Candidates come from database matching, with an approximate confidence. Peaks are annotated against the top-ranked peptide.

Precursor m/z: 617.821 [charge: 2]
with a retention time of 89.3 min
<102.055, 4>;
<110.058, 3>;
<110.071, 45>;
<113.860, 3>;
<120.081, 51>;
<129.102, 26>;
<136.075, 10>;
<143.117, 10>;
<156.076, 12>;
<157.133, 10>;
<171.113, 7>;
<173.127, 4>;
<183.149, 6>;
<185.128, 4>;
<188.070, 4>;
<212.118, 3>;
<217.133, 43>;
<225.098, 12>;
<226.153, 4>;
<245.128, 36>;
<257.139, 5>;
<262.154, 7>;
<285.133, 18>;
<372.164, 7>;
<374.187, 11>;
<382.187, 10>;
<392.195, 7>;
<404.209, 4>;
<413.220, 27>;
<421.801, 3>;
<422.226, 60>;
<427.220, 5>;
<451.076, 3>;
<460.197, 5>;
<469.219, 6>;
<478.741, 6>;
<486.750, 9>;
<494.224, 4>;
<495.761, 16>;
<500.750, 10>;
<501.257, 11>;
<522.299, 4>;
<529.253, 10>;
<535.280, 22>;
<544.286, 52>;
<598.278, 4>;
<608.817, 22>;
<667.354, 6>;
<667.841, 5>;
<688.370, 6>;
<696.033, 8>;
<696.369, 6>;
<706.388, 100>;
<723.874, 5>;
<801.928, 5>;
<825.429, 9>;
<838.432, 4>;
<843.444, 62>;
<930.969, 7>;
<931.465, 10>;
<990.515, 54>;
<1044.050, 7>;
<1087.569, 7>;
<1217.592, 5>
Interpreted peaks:
y4: 522.299
y6: 706.388
y7: 843.444
y7++: 422.226
y8: 990.515
y8++: 495.761
y9: 1087.569
y9++: 544.286
b2: 245.128
b3: 392.195
b4: 529.253
b8++: 478.741
b9++: 535.280
y6-H2O: 688.370
y7-H2O: 825.429
y7-H2O++: 413.220
y8-H2O++: 486.750
b3-H2O: 374.187
b5-H2O: 598.278
a2: 217.133
a4: 501.257
p-H2O++: 608.817
int(HS): 225.098
int(FH-CO): 257.139
int(FH): 285.133
int(FHS): 372.164
int(PFH): 382.187
int(PFHS): 469.219
imm(H): 110.071
imm(F): 120.081
ID: FPFHSPSRLF 99%
Molecular formula: C61H83N15O13; Matched intensity: 77%; Bond coverage: 7 of 9; Source protein: Alpha-crystallin B chain (CRYAB, P02511); Residues: 15-24; Organism: Homo sapiens

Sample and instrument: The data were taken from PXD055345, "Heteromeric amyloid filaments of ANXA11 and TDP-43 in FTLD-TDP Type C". Sample from Homo sapiens. Conditions of this sample: material: prefrontal cortex, sarkosyl-insoluble filament extract; clinical group: FTLD-TDP type C; extract: sarkosyl-insoluble, chymotrypsin digest; fraction: 5. Digestion of the proteins employed chymotrypsin. The measurements used Q Exactive Plus as the mass spectrometer and HCD for fragmentation.